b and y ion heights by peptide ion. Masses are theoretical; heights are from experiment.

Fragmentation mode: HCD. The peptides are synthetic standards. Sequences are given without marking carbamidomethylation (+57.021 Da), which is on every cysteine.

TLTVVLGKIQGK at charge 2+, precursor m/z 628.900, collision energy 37
peak 147.1128 96 [y1]
peak 204.1343 234 [y2]
peak 215.1390 1000 [b2]
peak 315.7003 10 [y6^2]
peak 316.1867 548 [b3]
peak 332.1928 411 [y3]
peak 372.2423 87 [y7^2]
peak 415.2551 141 [b4]
peak 421.7766 143 [y8^2]
peak 445.2769 390 [y4]
peak 471.3108 44 [y9^2]
peak 514.3235 52 [b5]
peak 521.8346 68 [y10^2]
peak 573.3719 156 [y5]
peak 578.3766 12 [y11^2]
peak 630.3933 899 [y6]
peak 743.4774 868 [y7]
peak 812.5240 9 [b8]
peak 842.5458 742 [y8]
peak 925.6081 22 [b9]
peak 941.6143 220 [y9]
peak 1042.6619 312 [y10]

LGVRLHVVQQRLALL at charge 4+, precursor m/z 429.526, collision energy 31
peak 132.1019 738 [y1]
peak 171.1128 44 [b2]
peak 245.1860 71 [y2]
peak 338.7163 398 [b6^2]
peak 388.2505 271 [b7^2]
peak 426.2823 18 [b4]
peak 429.5983 562 [b11^3]
peak 437.7847 107 [b8^2]
peak 467.2930 532 [b12^3]
peak 490.9720 1000 [b13^3]
peak 501.8140 30 [b9^2]
peak 528.6667 77 [b14^3]
peak 539.3664 21 [b5]
peak 643.8939 152 [b11^2]
peak 676.4253 360 [b6]
peak 700.4359 165 [b12^2]
peak 723.4568 30 [y12^2]
peak 735.9544 937 [b13^2]
peak 775.4937 66 [b7]
peak 874.5621 21 [b8]

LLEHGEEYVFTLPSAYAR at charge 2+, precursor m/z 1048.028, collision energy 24
peak 175.1190 63 [y1]
peak 227.1754 98 [b2]
peak 246.1561 59 [y2]
peak 356.2180 14 [b3]
peak 409.2194 70 [y3]
peak 480.2565 31 [y4]
peak 493.2769 312 [b4]
peak 550.2984 139 [b5]
peak 567.2885 29 [y5]
peak 664.3413 1000 [y6]
peak 679.3409 194 [b6]
peak 777.4254 259 [y7]
peak 808.3835 290 [b7]
peak 870.4230 658 [y15^2]
peak 878.4730 294 [y8]
peak 934.9443 240 [y16^2]
peak 971.4469 292 [b8]
peak 991.4863 61 [y17^2]
peak 1025.5415 576 [y9]
peak 1070.5153 459 [b9]
peak 1124.6099 270 [y10]
peak 1217.5837 184 [b10]
peak 1287.6732 214 [y11]
peak 1318.6313 118 [b11]
peak 1416.7158 141 [y12]
peak 1431.7155 236 [b12]
peak 1545.7584 81 [y13]
peak 1602.7799 292 [y14]
peak 1739.8387 21 [y15]
peak 1849.9006 19 [b16]
peak 1868.8813 14 [y16]
peak 1920.9379 13 [b17]

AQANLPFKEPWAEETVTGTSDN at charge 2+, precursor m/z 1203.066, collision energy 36
peak 133.0608 540 [y1]
peak 200.1030 1000 [b2]
peak 248.0877 435 [y2]
peak 271.1401 278 [b3]
peak 335.1198 336 [y3]
peak 385.1830 501 [b4]
peak 436.1674 136 [y4]
peak 493.1889 156 [y5]
peak 498.2671 796 [b5]
peak 594.2366 405 [y6]
peak 677.3511 65 [b12^2]
peak 985.4863 239 [b18^2]
peak 999.5258 478 [b9]
peak 1353.6949 73 [b12]

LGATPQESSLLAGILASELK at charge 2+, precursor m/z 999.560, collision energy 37
peak 147.1128 351 [y1]
peak 171.1128 1000 [b2]
peak 242.1499 912 [b3]
peak 260.1969 485 [y2]
peak 343.1976 242 [b4]
peak 476.2715 430 [y4]
peak 547.3086 521 [y5]
peak 660.3926 656 [y6]
peak 773.4767 118 [y7]
peak 830.4982 588 [y8]
peak 901.5353 462 [y9]
peak 1014.6194 413 [y10]
peak 1127.7035 147 [y11]
peak 1214.7355 158 [y12]
peak 1301.7675 206 [y13]

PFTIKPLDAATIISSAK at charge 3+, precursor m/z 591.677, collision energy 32
peak 147.1128 241 [y1]
peak 218.1499 96 [y2]
peak 245.1284 614 [b2]
peak 305.1819 200 [y3]
peak 309.6947 30 [y6^2]
peak 342.7076 49 [b6^2]
peak 346.1761 375 [b3]
peak 392.2140 614 [y4]
peak 399.2496 95 [b7^2]
peak 456.7631 148 [b8^2]
peak 459.2602 95 [b4]
peak 492.2816 194 [b9^2]
peak 505.2980 1000 [y5]
peak 527.8002 125 [b10^2]
peak 578.3240 145 [b11^2]
peak 587.3552 97 [b5]
peak 593.8375 184 [y12^2]
peak 618.3821 508 [y6]
peak 657.8850 608 [y13^2]
peak 719.4298 830 [y7]
peak 764.9509 343 [y15^2]
peak 790.4669 368 [y8]
peak 797.4920 73 [b7]
peak 838.4851 548 [y16^2]
peak 861.5040 290 [y9]
peak 912.5189 92 [b8]
peak 976.5309 357 [y10]
peak 983.5560 123 [b9]
peak 1054.5931 106 [b10]
peak 1089.6150 83 [y11]
peak 1155.6409 88 [b11]
peak 1186.6677 987 [y12]
peak 1314.7627 73 [y13]

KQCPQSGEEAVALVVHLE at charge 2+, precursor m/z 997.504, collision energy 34
peak 148.0604 99 [y1]
peak 257.1608 87 [b2]
peak 261.1445 131 [y2]
peak 398.2034 1000 [y3]
peak 417.1915 290 [b3]
peak 497.2718 229 [y4]
peak 522.7244 90 [b9^2]
peak 558.2429 268 [b10^2]
peak 596.3402 132 [y5]
peak 607.7772 317 [b11^2]
peak 642.3028 59 [b5]
peak 643.2957 565 [b12^2]
peak 699.8377 237 [b13^2]
peak 749.3719 78 [b14^2]
peak 789.4121 57 [y15^2]
peak 867.4356 104 [b16^2]
peak 915.3989 57 [b8]
peak 1115.4786 121 [b10]
peak 1214.5470 83 [b11]
peak 1285.5841 157 [b12]
peak 1398.6682 67 [b13]
peak 1497.7366 78 [b14]